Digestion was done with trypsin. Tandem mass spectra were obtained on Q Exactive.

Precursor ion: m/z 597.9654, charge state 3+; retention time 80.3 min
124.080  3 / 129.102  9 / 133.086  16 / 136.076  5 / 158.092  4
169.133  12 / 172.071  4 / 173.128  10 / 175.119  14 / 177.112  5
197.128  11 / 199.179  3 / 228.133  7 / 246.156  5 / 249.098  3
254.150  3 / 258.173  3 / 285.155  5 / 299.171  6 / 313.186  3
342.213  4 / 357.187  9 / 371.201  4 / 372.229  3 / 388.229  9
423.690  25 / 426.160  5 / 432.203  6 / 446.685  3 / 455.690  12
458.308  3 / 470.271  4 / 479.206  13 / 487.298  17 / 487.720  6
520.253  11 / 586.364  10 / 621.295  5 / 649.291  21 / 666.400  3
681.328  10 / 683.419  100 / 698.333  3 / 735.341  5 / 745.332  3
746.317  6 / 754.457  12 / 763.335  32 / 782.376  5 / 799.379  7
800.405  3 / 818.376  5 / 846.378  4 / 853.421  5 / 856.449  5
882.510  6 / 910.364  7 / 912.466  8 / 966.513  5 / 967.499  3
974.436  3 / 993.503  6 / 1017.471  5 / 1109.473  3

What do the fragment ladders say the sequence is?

The neutral mass calculated from the precursor m/z 597.9654 and charge 3+ is 1790.874 Da.

y ladder (C-terminus first), start = water + proton (19.018):
y1 175.119: +156.101 = R
y(n) 388.229: +213.110 = possibly G + R, or N + V (order not shown)
y(n) 487.298: +99.069 = V
y(n) 586.364: +99.066 = V
y(n) 683.419: +97.055 = P
y(n) 754.457: +71.038 = A
y(n) 882.510: +128.053 = Q
How far from the last y ion to MH+? 909.37 = a gap that this step does not resolve

b series, read from the N-terminus, beginning at a proton (1.007):
b(n) 357.187: +356.180 = a gap that this step does not resolve
b(n) 520.253: +163.066 = Y
b(n) 649.291: +129.038 = E
b(n) 763.335: +114.044 = N
b(n) 910.364: +147.029 = M(+15.99)
b(n) 1109.473: +199.109 = possibly A + Q (order not shown)

Combined: [356.180 Da]YENM[Oxidation]QAPVV[213.110 Da]R. These steps give only the mass of each gap.

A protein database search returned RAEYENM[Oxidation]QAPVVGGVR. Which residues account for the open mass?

356.180: RAE, 356.181 by calculation
213.110: GGV, 213.111 by calculation
Whole peptide: calculated 1790.873 Da, measured 1790.874.

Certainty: very high, 99%
Matched peaks: 175.12: y1 | 388.23: y4 | 487.30: y5 | 586.36: y6 | 683.42: y7 | 342.21: y7 2+ | 754.46: y8 | 882.51: y9 | 357.19: b3 | 520.25: b4 | 649.29: b5 | 763.34: b6 | 910.36: b7 | 455.69: b7 2+ | 1109.47: b9 | 158.09: y1-NH3 | 371.20: y4-NH3 | 470.27: y5-NH3 | 666.40: y7-NH3 | 745.33: b6-H2O | 746.32: b6-NH3 | 446.69: b7-H2O 2+ | 974.44: b8-CH4SO | 621.30: a5 | 735.34: a6 | 169.13: int(PV-CO) | 197.13: int(PV) | 313.19: int(VVGG) | 136.08: Y immonium